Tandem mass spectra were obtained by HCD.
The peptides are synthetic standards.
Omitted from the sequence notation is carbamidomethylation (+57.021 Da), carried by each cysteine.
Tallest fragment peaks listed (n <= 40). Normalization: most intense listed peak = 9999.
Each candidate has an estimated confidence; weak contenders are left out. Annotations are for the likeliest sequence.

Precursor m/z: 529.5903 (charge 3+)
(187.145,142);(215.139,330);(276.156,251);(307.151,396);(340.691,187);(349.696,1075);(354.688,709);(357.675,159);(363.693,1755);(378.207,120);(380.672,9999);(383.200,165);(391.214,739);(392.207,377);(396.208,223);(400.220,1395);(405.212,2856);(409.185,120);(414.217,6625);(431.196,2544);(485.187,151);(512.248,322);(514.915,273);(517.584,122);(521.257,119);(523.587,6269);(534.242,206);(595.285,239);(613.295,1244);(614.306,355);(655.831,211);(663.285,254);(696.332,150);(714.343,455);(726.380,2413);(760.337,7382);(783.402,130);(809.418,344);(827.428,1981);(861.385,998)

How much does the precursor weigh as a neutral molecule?
In daltons, 1585.749, from (m/z − 1.00728) × 3.

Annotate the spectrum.
187.145 (int. TL-CO), 215.139 (int. TL), 276.156 (y2+), 307.151 (b5++), 354.688 (b6-H2O++), 363.693 (b6++), 380.672 (y6++), 405.212 (b7-H2O++), 414.217 (b7++), 431.196 (y7++), 485.187 (int. PEEE), 512.248 (b4+), 523.587 (precursor-H2O+++), 534.242 (y4+), 595.285 (b5-H2O+), 613.295 (b5+), 663.285 (y5+), 726.380 (b6+), 760.337 (y6+), 809.418 (b7-H2O+), 827.428 (b7+), 861.385 (y7+)

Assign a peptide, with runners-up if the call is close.
1) PREETLTPEEEEK (secure)

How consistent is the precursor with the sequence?
From the calculated m/z, 529.5897, an error of +1.2 ppm follows.